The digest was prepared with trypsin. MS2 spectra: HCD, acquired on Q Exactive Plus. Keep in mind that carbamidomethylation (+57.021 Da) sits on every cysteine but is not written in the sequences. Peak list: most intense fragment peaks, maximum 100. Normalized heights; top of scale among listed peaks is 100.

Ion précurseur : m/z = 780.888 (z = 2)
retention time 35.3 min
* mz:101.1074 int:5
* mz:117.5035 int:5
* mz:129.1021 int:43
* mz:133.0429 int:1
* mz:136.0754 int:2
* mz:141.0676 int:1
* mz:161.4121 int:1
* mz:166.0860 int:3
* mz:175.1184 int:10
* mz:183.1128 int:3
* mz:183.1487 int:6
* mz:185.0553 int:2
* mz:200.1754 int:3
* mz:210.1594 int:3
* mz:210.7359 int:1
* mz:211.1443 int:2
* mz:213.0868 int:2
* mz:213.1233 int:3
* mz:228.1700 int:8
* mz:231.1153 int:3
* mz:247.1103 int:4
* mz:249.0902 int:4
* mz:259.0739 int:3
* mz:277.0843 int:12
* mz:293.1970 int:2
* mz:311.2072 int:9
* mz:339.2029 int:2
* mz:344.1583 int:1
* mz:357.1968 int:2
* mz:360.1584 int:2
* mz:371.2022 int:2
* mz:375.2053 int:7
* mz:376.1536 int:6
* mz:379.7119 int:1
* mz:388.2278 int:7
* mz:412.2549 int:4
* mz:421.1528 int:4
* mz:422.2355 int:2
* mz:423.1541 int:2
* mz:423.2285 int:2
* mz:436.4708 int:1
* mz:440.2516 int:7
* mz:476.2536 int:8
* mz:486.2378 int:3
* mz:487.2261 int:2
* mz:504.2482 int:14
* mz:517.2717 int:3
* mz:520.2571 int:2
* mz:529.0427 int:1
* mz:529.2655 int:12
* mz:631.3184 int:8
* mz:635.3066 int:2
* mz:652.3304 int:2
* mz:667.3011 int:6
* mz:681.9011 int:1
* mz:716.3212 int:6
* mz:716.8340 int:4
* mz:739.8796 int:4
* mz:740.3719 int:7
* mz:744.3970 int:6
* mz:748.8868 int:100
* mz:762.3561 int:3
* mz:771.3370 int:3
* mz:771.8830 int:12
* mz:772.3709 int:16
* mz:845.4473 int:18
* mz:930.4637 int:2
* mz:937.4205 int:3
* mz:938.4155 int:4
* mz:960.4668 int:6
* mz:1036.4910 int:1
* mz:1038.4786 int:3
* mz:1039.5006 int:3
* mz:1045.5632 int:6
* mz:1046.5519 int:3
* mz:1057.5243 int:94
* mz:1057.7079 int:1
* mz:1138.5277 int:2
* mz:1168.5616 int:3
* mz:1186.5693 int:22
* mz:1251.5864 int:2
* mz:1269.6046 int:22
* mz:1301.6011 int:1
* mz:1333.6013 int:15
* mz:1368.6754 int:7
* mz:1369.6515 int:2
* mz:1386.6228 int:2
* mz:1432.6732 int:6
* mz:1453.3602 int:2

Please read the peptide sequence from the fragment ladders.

Precursor (2+) at m/z 780.888: neutral mass 1559.761 Da.

With water plus a proton (19.018) as the starting point, the y ladder from the C-terminus reads:
y1 175.1184: +156.1006 = R
y3 388.2278: +213.1094 = possibly G + R, or N + V (order not shown)
y4 517.2717: +129.0439 = E
y5 631.3184: +114.0467 = N
y6 744.3970: +113.0786 = L/I
y7 845.4473: +101.0503 = T
y8 960.4668: +115.0195 = D
y9 1057.5243: +97.0575 = P
y10 1186.5693: +129.0450 = E
y11 1333.6013: +147.0320 = M(+15.99)
y12 1432.6732: +99.0719 = V
Remaining mass between the last y ion and MH+: 128.10 = K

With a proton (1.007) as the starting point, the b ladder from the N-terminus reads:
b2 228.1700: +227.1627 = possibly K + V (order not shown)
b3 375.2053: +147.0353 = M(+15.99)
b4 504.2482: +129.0429 = E
b6 716.3212: +212.0730 = possibly D + P (order not shown)
b8 930.4637: +214.1425 = possibly L/I + T (order not shown)

Reading, N- to C-terminus: KVM[+15.9949]EPDTLNE[gap 213.1094]R (unresolved stretches are given as masses). L is written for L/I.

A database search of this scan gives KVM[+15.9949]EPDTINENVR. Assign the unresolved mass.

NV accounts for the 213.1094 gap (calc. 213.111).
Total: 1559.761 Da calculated, 1559.761 Da from the precursor.

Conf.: 99%
Fragment annotation:
175.1184  y1
388.2278  y3
517.2717  y4
631.3184  y5
744.3970  y6
845.4473  y7
423.2285  y7^2
960.4668  y8
1057.5243  y9
529.2655  y9^2
1186.5693  y10
1333.6013  y11
667.3011  y11^2
1432.6732  y12
716.8340  y12^2
228.1700  b2
375.2053  b3
504.2482  b4
716.3212  b6
930.4637  b8
371.2022  y3-NH3
1039.5006  y9-H2O
520.2571  y9-H2O^2
1168.5616  y10-H2O
1269.6046  y11-CH4SO
635.3066  y11-CH4SO^2
1368.6754  y12-CH4SO
210.1594  b2-H2O
211.1443  b2-NH3
311.2072  b3-CH4SO
357.1968  b3-H2O
440.2516  b4-CH4SO
486.2378  b4-H2O
487.2261  b4-NH3
652.3304  b6-CH4SO
101.1074  a1
200.1754  a2
476.2536  a4
748.8868  p-CH4SO^2
771.8830  p-H2O^2
772.3709  p-NH3^2
213.0868  int(PD)
247.1103  int(VM[+15.9949])
249.0902  int(M[+15.9949]E-CO)
259.0739  int(M[+15.9949]E-H2O)
277.0843  int(M[+15.9949]E)
376.1536  int(VM[+15.9949]E)